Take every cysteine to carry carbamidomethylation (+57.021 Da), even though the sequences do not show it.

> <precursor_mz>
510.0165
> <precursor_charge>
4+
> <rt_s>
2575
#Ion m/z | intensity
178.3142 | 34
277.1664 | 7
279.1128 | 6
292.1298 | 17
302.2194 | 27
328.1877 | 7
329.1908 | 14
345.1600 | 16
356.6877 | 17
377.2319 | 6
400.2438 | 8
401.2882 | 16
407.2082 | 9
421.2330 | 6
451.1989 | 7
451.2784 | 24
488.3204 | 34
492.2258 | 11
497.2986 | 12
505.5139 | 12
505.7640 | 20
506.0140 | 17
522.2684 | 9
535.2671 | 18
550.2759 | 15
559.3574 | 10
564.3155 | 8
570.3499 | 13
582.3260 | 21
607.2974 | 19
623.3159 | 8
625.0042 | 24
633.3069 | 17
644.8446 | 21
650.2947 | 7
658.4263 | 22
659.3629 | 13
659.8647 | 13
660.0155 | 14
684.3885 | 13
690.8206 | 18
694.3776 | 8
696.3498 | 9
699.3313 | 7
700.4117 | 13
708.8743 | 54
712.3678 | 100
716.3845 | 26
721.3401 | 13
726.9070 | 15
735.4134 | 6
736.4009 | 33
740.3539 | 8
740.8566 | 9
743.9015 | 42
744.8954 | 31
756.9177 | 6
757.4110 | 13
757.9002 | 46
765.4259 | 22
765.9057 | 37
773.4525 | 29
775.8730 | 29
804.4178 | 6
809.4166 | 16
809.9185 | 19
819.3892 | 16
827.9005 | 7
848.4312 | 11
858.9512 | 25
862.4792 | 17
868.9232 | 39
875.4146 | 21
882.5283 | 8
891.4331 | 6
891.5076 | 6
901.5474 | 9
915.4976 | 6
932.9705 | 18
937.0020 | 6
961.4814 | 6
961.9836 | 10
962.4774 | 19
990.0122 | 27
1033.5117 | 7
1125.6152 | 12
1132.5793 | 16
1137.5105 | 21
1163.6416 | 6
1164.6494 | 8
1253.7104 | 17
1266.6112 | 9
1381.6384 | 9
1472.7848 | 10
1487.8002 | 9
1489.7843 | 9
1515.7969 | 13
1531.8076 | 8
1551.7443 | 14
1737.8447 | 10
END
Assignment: VGKVSAVDKDFGPNGEVRY [99%]
Mods: none | Source protein: Protocadherin Fat 4 (FAT4, Q6V0I7) | Position in protein: 1119-1137 | Organism: Homo sapiens | Order not shown by the fragments: D10-F11, G12-P13
Ion assignments:
868.9232,z16++
488.3204,c5+
744.8954,c15++
773.4525,c8+
775.8730,z14++
302.2194,c3+
716.3845,c14++
858.9512,c17++
625.0042,c18+++
451.2784,c9++
658.4263,c7+
1137.5105,z10+
582.3260,c11++
875.4146,z8+
505.7640,precursor-NH3++++
607.2974,z5+
809.9185,c16++ 13C
962.4774,z18++ 13C2
690.8206,z12++
932.9705,z17++
633.3069,z11++
506.0140,precursor-NH3++++ 13C
819.3892,z15++
401.2882,c4+
809.4166,c16++
550.2759,z4+
1551.7443,z14+H+
721.3401,z6+
659.8647,c13++ 13C
659.3629,c13++
505.5139,precursor-H2O++++
559.3574,c6+
1737.8447,z16+H+
961.9836,z18++ 13C
740.8566,z13++ 13C
901.5474,c9+
1381.6384,z12+H+
1266.6112,z11+H+
623.3159,y5+
1164.6494,c11+ 13C
740.3539,z13++
937.0020,c18++
1163.6416,c11+
961.4814,z18++
891.4331,y8+
421.2330,z3+

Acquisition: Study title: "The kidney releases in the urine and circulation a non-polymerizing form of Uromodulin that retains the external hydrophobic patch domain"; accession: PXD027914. This one is from Homo sapiens. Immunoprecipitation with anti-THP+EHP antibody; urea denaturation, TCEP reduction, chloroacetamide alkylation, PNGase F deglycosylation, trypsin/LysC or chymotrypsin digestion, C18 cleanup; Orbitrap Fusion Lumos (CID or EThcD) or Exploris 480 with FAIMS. The protease here was chymotrypsin. How were the ions fragmented? By EThcD.